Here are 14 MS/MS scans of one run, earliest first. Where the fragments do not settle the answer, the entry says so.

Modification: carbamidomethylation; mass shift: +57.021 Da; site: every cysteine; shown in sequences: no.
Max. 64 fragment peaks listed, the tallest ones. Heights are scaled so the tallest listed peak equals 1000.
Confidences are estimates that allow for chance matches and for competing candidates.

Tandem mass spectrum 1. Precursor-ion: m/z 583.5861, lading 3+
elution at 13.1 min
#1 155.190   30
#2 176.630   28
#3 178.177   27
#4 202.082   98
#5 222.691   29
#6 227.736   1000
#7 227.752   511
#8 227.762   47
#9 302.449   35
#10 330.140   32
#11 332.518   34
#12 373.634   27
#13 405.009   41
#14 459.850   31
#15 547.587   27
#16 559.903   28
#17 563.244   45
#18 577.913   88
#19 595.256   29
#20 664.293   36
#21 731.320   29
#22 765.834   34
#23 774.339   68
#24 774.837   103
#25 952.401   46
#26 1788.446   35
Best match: SNSGVSHQNSSTSEGDR
Match confidence: 0.90
Mass error: +0.4 ppm; Share of listed intensity explained: 22%; Cleavages seen: 4 of 16; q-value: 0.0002; Order taken from the database: S1-N2, S3-Q8, N9-S11, S13-R17
Peak identities:
b2 202.08
y3-NH3 330.14
y5 563.24
precursor-NH3+++ 577.91
y6 664.29
y15-NH3++ 765.83
y15++ 774.34
y15++ isotope 774.84
y9 952.40

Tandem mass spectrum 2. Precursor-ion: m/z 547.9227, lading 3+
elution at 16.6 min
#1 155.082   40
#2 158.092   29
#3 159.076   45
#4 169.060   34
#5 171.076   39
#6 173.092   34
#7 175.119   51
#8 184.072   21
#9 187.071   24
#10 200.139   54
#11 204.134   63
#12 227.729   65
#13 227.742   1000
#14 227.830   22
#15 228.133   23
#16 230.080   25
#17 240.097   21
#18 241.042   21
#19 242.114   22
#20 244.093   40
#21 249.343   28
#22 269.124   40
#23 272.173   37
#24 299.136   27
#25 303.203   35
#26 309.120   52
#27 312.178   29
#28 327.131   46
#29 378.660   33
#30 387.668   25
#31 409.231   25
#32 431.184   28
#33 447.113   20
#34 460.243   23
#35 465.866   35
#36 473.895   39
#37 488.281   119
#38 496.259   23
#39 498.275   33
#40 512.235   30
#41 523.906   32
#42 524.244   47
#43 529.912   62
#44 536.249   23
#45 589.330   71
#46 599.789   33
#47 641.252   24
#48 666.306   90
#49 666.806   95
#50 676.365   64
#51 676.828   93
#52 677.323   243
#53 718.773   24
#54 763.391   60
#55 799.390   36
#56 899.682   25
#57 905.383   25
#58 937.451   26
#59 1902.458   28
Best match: EGTGSTATSSSSTGGAVGK
Match confidence: 0.90
Mass error: -1.6 ppm; Share of listed intensity explained: 17%; Cleavages seen: 8 of 18; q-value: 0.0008; Order taken from the database: E1-G2, T3-T8, G14-A16, G18-K19
Peak identities:
a2 159.08
b2-H2O 169.06
b2 187.07
y2 204.13
y3 303.20
b4-H2O 327.13
y6 488.28
y7 589.33
y8 676.37
y9 763.39
y11 937.45

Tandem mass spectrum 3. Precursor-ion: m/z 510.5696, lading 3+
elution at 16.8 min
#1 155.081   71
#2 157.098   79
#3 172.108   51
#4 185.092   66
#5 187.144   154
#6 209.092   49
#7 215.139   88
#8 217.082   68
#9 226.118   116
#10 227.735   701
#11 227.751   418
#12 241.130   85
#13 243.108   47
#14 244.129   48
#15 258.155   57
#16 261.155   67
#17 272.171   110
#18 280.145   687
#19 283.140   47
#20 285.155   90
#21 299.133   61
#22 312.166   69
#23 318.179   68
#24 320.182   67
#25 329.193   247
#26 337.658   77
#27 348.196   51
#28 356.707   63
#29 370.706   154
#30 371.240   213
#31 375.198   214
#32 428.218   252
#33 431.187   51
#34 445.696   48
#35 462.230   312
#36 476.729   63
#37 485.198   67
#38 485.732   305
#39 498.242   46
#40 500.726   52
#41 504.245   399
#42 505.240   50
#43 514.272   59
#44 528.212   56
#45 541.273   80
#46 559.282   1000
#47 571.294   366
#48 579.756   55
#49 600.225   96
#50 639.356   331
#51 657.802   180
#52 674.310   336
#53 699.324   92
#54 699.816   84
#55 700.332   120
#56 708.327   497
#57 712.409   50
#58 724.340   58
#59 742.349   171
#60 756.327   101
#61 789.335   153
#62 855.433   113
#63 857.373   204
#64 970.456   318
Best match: GVQAGNSDTEGGQPGR
Match confidence: 0.90
Mass error: +0.2 ppm; Share of listed intensity explained: 10%; Cleavages seen: 6 of 15; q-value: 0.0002; Order taken from the database: G1-V2, A4-T9, G12-Q13, P14-R16
Peak identities:
b2 157.10
b3 285.16
y3-NH3 312.17
y3 329.19
y5 514.27
y6 571.29
y7 700.33
Apparently also in the isolation window: ITRPGNTDDPSGGNK, 3+, precursor 510.25. Ions: b2 215.14, y2 261.16, y3 318.18, b3 371.24, y4 375.20, y5 462.23, y6 559.28, b6 639.36, y7 674.31, y8 789.34, b8 855.43, b9 970.46

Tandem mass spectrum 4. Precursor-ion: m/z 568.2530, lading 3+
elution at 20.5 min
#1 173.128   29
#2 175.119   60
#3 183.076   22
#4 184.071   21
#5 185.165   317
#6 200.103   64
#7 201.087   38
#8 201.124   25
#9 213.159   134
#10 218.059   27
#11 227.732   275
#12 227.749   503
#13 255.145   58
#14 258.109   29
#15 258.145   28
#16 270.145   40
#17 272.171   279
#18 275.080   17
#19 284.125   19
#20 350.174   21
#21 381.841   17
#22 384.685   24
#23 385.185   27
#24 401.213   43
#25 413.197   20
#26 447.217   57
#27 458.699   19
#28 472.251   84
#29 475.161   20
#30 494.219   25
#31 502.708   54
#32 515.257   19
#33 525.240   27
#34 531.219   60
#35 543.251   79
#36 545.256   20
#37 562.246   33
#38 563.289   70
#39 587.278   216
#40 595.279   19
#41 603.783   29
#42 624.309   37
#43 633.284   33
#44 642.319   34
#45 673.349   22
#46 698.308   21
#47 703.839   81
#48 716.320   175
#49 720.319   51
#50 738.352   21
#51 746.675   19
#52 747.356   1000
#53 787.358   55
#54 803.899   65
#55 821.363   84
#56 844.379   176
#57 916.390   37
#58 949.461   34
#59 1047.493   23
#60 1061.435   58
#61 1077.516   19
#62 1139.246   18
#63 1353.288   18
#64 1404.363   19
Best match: AQQNTVGCGAEDAEPR
Match confidence: 0.99
Mass error: -0.3 ppm; Share of listed intensity explained: 35%; Cleavages seen: 12 of 15; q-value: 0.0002; Order taken from the database: A1-Q2, Q3-T5
Peak identities:
y1 175.12
b2-NH3 183.08
b2 200.10
y2-NH3 255.15
int(GAE) 258.11
int(TVG) 258.15
y2 272.17
int(GCG) 275.08
y3 401.21
y4 472.25
y9++ 502.71
a5 515.26
b5-H2O 525.24
y10++ 531.22
b5 543.25
precursor-H2O+++ 562.25
y5 587.28
b6-H2O 624.31
b6 642.32
y6-H2O 698.31
y6 716.32
y7 787.36
y8 844.38
b9 916.39
y10 1061.44

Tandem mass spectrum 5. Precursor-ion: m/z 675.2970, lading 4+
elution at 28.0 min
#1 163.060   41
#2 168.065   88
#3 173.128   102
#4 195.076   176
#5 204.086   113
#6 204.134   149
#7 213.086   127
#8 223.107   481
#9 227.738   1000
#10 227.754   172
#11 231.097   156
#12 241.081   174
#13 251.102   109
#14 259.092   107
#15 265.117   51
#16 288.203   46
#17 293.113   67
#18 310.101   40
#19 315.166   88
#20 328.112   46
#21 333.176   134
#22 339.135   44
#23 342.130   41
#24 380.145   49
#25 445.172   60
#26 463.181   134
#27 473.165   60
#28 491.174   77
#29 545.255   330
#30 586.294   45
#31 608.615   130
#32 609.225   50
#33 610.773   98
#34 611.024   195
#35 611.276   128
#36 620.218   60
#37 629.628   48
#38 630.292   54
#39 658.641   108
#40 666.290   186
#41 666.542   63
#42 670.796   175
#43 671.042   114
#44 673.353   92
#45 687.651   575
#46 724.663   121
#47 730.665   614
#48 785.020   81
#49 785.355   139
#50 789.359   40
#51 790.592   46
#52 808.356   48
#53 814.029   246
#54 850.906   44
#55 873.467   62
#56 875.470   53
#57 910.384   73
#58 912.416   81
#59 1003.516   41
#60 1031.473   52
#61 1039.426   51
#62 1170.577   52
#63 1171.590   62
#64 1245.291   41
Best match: EESYESSGEHESLTMESLKPDEGK
Match confidence: 0.99
Mass error: -0.4 ppm; Share of listed intensity explained: 60%; Cleavages seen: 12 of 23; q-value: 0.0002; Order taken from the database: G8-E9, H10-E16, S17-L18, P20-D21, G23-K24
Peak identities:
y2 204.13
int(PD) 213.09
int(SY-CO) 223.11
a2 231.10
b2-H2O 241.08
int(SY) 251.10
b2 259.09
int(YE-CO) 265.12
int(YE) 293.11
y3-H2O 315.17
b3-H2O 328.11
y3 333.18
int(PDE) 342.13
int(ESY) 380.15
b4-H2O 491.17
y5 545.26
y22++++ 610.77
y22++++ isotope 611.02
y22++++ 2nd isotope 611.28
b5-H2O 620.22
y17+++ 629.63
y18+++ 658.64
precursor-H2O++++ 670.80
precursor-NH3++++ 671.04
y6 673.35
y19+++ 687.65
y20+++ 730.67
y21+++ 785.02
y21+++ isotope 785.36
y22+++ 814.03
y15++ 850.91
y8 873.47

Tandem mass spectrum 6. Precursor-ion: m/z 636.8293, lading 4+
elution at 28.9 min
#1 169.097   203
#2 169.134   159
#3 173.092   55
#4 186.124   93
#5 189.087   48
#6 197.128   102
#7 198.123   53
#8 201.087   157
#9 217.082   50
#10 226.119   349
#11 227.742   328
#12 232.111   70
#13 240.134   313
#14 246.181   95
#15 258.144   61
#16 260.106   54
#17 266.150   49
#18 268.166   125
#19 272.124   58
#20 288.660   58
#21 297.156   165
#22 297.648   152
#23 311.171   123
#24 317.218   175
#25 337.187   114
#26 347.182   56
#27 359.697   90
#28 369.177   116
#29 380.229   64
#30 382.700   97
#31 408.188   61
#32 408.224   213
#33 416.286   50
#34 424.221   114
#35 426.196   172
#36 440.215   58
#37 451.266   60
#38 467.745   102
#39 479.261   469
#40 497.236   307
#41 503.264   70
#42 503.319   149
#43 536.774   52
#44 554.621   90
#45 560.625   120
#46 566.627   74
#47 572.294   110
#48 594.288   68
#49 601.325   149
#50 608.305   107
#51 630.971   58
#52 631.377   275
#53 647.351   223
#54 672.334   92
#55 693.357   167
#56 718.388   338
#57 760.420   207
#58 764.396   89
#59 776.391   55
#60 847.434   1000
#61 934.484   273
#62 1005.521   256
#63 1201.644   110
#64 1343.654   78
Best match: APAPAAPAAEPQAEAPVASSEQSVAVK
Match confidence: 0.98
Mass error: +0.5 ppm; Share of listed intensity explained: 76%; Cleavages seen: 17 of 26; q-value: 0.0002; Order taken from the database: A1-P2, P7-A8, P11-A15, P16-V17, V26-K27
Peak identities:
b2 169.10
int(PV-CO) 169.13
int(AE-CO) 173.09
int(SE-CO) 189.09
int(PV) 197.13
int(PQ-CO) 198.12
int(AE) 201.09
int(SE) 217.08
int(PQ) 226.12
b3 240.13
y2 246.18
int(VAS) 258.14
int(PAP) 266.15
int(APV) 268.17
int(AAE) 272.12
int(PQA) 297.16
int(APAA) 311.17
y3 317.22
b4 337.19
int(PAAE) 369.18
a5 380.23
b5 408.22
y4 416.29
int(AEPQ) 426.20
a6 451.27
y9++ 467.75
b6 479.26
int(PQAEA) 497.24
y10++ 503.26
y5 503.32
int(PAAEPQ) 594.29
y12++ 601.33
y6 631.38
b8 647.35
b9 718.39
y7 760.42
b10 847.43
y9 934.48
y10 1005.52
y12 1201.64
b15 1343.65

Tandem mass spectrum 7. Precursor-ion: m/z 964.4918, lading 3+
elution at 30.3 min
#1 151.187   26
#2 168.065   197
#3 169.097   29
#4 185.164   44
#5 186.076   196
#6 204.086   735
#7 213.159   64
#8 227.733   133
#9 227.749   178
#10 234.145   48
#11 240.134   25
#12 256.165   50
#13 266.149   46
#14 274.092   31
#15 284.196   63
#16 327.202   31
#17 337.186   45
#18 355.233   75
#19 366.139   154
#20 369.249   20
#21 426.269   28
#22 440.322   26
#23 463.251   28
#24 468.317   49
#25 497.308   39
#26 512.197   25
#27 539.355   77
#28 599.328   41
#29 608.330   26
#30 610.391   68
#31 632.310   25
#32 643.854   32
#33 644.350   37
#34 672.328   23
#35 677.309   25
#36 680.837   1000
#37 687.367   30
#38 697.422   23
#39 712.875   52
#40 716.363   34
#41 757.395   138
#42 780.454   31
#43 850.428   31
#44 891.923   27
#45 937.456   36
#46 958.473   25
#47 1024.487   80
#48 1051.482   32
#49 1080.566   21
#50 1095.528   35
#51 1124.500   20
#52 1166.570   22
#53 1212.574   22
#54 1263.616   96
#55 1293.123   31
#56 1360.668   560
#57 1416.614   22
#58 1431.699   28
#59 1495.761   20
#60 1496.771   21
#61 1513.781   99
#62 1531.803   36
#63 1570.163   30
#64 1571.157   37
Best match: VLAALAASTGSSSVASSAPPAASSGQTTTQSK
Match confidence: 0.99
Mass error: +0.6 ppm; Share of listed intensity explained: 55%; Cleavages seen: 17 of 31; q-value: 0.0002; Order taken from the database: V1-L2, T9-S17, G25-T28, T29-Q30, S31-K32
Peak identities:
int(AP) 169.10
a2 185.16
b2 213.16
y2 234.15
int(PAA) 240.13
int(LAA) 256.17
int(APP) 266.15
b3 284.20
int(AALA) 327.20
int(APPA) 337.19
b4 355.23
int(LAAL) 369.25
a5 440.32
y4 463.25
b5 468.32
b6 539.36
b7 610.39
y13++ 632.31
y14-NH3++ 672.33
y14++ 680.84
b8 697.42
y15++ 716.36
b9-H2O 780.45
y8 850.43
y9 937.46
y10 1024.49
y11 1095.53
y12 1166.57
y27++ 1212.57
y13 1263.62
y14 1360.67
y15 1431.70
b18-H2O 1513.78
b18 1531.80

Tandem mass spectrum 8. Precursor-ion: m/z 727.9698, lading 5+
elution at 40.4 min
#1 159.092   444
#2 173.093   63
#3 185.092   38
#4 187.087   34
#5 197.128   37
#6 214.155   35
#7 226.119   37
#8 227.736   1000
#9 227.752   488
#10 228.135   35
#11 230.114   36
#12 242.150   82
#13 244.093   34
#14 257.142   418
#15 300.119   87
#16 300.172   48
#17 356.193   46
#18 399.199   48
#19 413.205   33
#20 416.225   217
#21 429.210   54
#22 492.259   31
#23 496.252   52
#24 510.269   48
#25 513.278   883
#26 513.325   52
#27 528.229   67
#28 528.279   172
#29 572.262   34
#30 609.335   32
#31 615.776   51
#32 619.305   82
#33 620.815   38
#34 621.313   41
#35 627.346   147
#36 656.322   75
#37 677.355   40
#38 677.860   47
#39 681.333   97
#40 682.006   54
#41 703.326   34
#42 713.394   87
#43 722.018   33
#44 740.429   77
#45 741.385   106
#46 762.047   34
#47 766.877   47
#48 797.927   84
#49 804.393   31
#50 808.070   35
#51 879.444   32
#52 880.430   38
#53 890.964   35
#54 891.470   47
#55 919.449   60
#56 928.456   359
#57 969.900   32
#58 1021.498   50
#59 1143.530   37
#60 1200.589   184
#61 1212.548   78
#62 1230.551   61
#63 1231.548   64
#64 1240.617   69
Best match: TAGAQVVLNEQELQLWPSDLDKPSSSESLPPGSR
Match confidence: 0.90
Mass error: +0.3 ppm; Share of listed intensity explained: 60%; Cleavages seen: 13 of 33; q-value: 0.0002; Order taken from the database: T1-A2, A4-Q5, N9-E12, L13-L15, P17-K22, P23-E27, S28-L29, P31-R34
Peak identities:
imm W 159.09
b2 173.09
int(PS) 185.09
int(LQ-CO) 214.16
int(QV) 228.14
b3 230.11
int(LQ) 242.15
int(NE) 244.09
y5++ 257.14
int(PSD) 300.12
int(LW) 300.17
int(GAQV) 356.19
y4-NH3 399.20
y8-NH3++ 413.21
y4 416.23
b5 429.21
y5-NH3 496.25
b6-H2O 510.27
y5 513.28
int(PSDLD) 528.23
b6 528.28
b7-H2O 609.34
y18+++ 619.31
b7 627.35
int(PSDLDK) 656.32
y19+++ 681.33
y7 713.39
b8 740.43
y18-H2O++ 919.45
y18++ 928.46
y19++ 1021.50
y12 1200.59
b12 1240.62

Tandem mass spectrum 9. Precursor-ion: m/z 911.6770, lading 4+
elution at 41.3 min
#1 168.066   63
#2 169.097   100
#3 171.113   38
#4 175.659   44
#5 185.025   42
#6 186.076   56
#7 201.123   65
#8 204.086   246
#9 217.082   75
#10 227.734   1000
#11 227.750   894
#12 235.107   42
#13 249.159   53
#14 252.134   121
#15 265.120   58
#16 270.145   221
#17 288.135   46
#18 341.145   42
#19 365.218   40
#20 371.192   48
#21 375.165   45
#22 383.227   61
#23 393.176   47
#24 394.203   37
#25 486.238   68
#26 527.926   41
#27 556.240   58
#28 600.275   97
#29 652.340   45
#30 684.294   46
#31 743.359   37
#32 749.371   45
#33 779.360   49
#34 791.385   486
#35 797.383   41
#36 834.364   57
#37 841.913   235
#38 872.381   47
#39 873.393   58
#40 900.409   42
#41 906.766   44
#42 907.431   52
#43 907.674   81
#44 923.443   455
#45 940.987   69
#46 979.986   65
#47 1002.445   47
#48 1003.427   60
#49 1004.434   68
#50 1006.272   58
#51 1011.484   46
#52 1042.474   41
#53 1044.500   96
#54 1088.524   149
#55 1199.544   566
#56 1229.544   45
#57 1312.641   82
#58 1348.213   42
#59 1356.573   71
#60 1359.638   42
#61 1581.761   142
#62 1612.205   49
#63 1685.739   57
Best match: ASFSYGALENNDSISEIYTPATLPVMQEEHSSR
Match confidence: 0.99
Mass error: +0.1 ppm; Share of listed intensity explained: 53%; Cleavages seen: 16 of 32; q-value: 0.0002; Order taken from the database: A1-S4, G6-A7, N10-S13, I14-S15, P20-T22, P24-V25, Q27-E29, H30-R33
Peak identities:
int(PA) 169.10
int(SI) 201.12
int(SE) 217.08
y4-NH3++ 235.11
int(TPA-H2O) 252.13
int(YT) 265.12
int(TPA) 270.15
b3-H2O 288.14
int(GALE) 371.19
b4-H2O 375.17
int(PATL) 383.23
b4 393.18
y4 486.24
y14+++ 527.93
b5 556.24
y10++ 600.28
b7 684.29
b8-H2O 779.36
y14++ 791.39
b8 797.38
y15++ 841.91
y7 872.38
y24+++ 906.77
precursor-NH3++++ 907.43
y16++ 923.44
y17++ 979.99
y8 1003.43
y8 isotope 1004.43
y18++ 1044.50
y10 1199.54
y11 1312.64
b13 1356.57
y24++ 1359.64
y14 1581.76
b16 1685.74

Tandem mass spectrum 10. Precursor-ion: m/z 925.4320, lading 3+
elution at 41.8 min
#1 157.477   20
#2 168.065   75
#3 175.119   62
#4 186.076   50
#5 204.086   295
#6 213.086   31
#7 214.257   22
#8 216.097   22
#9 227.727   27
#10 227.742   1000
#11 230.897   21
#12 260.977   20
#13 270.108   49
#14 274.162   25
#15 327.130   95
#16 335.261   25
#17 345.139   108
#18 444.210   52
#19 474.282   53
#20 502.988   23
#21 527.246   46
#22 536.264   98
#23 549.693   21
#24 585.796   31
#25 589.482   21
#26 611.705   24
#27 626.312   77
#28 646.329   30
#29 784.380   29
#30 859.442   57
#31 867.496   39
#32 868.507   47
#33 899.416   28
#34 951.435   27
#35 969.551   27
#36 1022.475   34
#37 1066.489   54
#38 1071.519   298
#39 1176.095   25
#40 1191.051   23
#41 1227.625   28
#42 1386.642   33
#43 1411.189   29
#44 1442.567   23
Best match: [+42.0106]-ASSGVTVSAAGSAGENSEVPDNVGDWLR
Match confidence: 0.90
Mass error: -1.8 ppm; Share of listed intensity explained: 36%; Cleavages seen: 10 of 27; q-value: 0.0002; Order taken from the database: A1-G4, T6-S8, G11-E18, P20-D21, N22-V23, G24-D25, W26-L27
Peak identities:
y1 175.12
int(AGS) 216.10
b3-H2O 270.11
b4-H2O 327.13
b4 345.14
b5 444.21
y3 474.28
b6-H2O 527.25
y9++ 536.26
y10++ 585.80
b7-H2O 626.31
y5 646.33
b9-H2O 784.38
y7 859.44
y18++ 951.44
y20++ 1022.48
y9 1071.52

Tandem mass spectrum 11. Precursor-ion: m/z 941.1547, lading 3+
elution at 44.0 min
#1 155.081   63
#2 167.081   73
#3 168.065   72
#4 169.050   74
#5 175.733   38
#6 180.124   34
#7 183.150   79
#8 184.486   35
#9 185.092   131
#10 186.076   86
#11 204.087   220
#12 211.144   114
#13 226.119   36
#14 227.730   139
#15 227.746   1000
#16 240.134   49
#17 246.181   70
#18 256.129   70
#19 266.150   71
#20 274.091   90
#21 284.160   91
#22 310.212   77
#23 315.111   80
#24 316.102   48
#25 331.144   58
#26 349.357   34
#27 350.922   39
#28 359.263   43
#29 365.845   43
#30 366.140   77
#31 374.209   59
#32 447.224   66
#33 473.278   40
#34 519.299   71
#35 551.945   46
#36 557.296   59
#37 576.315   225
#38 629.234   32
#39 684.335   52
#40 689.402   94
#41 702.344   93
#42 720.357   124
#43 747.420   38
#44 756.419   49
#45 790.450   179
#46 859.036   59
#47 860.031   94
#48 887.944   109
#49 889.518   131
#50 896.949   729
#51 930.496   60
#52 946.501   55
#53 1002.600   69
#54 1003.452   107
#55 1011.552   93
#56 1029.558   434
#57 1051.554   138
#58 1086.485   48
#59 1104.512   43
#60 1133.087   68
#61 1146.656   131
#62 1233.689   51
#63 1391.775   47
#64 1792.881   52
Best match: TTAPSVYPLVPGCSGTSGSLVTLGCLVK
Match confidence: 0.99
Mass error: +0.7 ppm; Share of listed intensity explained: 59%; Cleavages seen: 15 of 27; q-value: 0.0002; Order taken from the database: T1-V6, P8-L9, P11-S14, G15-T16, G18-S19, V27-K28
Peak identities:
int(PG) 155.08
int(PL-CO) 183.15
b2-H2O 185.09
int(PL) 211.14
y2 246.18
b3-H2O 256.13
int(PSV-H2O) 266.15
int(PSV) 284.16
int(PLV) 310.21
int(PGC) 315.11
int(LGC) 331.14
y3 359.26
int(YPL) 374.21
int(PSVY) 447.22
int(VYPL) 473.28
y4 519.30
b6 557.30
y5 576.32
y6 689.40
b7-H2O 702.34
b7 720.36
y7 790.45
y18-H2O++ 887.94
y8 889.52
y18++ 896.95
b9 930.50
y9 1002.60
b10-H2O 1011.55
b10 1029.56
y21++ 1051.55
y22++ 1133.09
y11 1146.66
y12 1233.69
y14 1391.78
y18 1792.88

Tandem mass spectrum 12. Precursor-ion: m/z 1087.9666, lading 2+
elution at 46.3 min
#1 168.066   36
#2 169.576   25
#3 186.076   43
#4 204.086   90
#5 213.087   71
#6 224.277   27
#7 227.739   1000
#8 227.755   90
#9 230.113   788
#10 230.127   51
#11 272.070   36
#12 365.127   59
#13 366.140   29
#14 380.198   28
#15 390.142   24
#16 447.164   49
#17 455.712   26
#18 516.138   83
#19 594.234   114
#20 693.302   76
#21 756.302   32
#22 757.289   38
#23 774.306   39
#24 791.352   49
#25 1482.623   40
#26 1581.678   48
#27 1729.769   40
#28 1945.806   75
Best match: QCEDLGAFTETMVVFGCPN
Match confidence: 0.90
Mass error: +3.1 ppm; Share of listed intensity explained: 51%; Cleavages seen: 6 of 18; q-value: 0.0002; Order taken from the database: Q1-A7, F8-V13, P18-N19
Peak identities:
y2-NH3 213.09
y2 230.11
b2-NH3 272.07
int(FGC) 365.13
y3 390.14
y4 447.16
b4-NH3 516.14
y5 594.23
y6 693.30
b7-H2O 756.30
b7-NH3 757.29
b7 774.31
b13 1482.62
b14 1581.68
b17 1945.81

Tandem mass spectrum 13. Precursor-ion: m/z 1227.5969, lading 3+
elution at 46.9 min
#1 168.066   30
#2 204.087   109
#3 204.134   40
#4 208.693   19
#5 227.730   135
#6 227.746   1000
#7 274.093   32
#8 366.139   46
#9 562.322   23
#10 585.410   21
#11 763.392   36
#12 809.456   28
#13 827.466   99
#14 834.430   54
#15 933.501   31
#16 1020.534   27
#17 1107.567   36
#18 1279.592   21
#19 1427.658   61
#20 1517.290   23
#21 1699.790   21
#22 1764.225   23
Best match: LWAETLLPEDCLLGEQICETTTSSVASNLSSAGK
Match confidence: 0.90
Mass error: +2.5 ppm; Share of listed intensity explained: 24%; Cleavages seen: 9 of 33; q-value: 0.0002; Order taken from the database: L1-L7, P8-I17, C18-T22, S27-N28, L29-A32, G33-K34
Peak identities:
y2 204.13
y6 562.32
y8 763.39
b7-H2O 809.46
b7 827.47
y9 834.43
y10 933.50
y11 1020.53
y12 1107.57
y27++ 1427.66
y17 1699.79

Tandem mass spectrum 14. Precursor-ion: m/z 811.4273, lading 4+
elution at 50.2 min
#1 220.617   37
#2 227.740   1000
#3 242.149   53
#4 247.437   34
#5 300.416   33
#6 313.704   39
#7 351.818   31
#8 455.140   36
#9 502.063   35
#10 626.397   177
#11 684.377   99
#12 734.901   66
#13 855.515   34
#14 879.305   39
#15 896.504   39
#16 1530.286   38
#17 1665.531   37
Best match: AAVLVQQWVSYADTELTPAACGATLPALGLR
Match confidence: 0.60
Peak identities:
b3 242.15
y6++ 313.70
y6 626.40
y14++ 684.38
y15++ 734.90
b8 896.50

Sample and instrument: The proteins had been digested by trypsin. These are HCD spectra.